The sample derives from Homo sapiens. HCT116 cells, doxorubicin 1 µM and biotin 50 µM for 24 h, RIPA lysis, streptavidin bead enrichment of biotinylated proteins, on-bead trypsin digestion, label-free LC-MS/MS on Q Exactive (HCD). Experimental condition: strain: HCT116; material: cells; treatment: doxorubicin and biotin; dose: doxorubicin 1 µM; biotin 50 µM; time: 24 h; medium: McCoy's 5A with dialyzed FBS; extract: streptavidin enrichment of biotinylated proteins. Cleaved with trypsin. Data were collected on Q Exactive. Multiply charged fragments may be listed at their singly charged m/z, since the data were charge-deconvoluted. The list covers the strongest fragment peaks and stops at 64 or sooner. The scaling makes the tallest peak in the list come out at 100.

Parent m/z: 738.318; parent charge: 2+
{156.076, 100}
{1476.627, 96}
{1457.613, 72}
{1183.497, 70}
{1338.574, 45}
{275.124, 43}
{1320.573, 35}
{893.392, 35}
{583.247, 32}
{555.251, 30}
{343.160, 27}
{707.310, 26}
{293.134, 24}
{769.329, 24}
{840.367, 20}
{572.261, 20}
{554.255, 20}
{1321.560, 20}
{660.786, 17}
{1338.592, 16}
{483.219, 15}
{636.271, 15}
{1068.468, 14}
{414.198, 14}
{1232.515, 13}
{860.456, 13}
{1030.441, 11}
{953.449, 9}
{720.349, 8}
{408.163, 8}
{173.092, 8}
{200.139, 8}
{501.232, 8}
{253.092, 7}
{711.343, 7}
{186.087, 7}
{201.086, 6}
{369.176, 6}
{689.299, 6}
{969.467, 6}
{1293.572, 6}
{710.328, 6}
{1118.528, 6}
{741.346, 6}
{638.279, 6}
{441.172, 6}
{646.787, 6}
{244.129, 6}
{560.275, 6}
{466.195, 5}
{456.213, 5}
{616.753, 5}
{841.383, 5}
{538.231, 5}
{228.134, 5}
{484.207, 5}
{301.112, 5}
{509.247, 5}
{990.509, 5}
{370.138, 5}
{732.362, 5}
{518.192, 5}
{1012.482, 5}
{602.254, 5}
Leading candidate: SGVSDHWALDDHH - secure, 99%
Mods: none | Chemical formula: C63H86N20O22 | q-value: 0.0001 | Source protein: Methylcrotonoyl-CoA carboxylase beta chain, mitochondrial (MCCC2, Q9HCC0) | Residues: 270-282 | Measured neutral mass: 1474.621 Da | Stretches of unproven order: S1-V3, S4-D5
Peak assignments: y1 at 156.08 | b3 at 244.13 | internal DH at 253.09 | y2-H2O at 275.12 | y2 at 293.13 | y3 at 408.16 | a6 at 555.25 | b6 at 583.25 | y10++ at 616.75 | y5 at 636.27 | b12++ at 660.79 | y6-H2O at 689.30 | y6 at 707.31 | b7 at 769.33 | b8 at 840.37 | y7 at 893.39 | b9 at 953.45 | y8 at 1030.44 | b10 at 1068.47 | b11 at 1183.50 | y10 at 1232.52 | b12 at 1320.57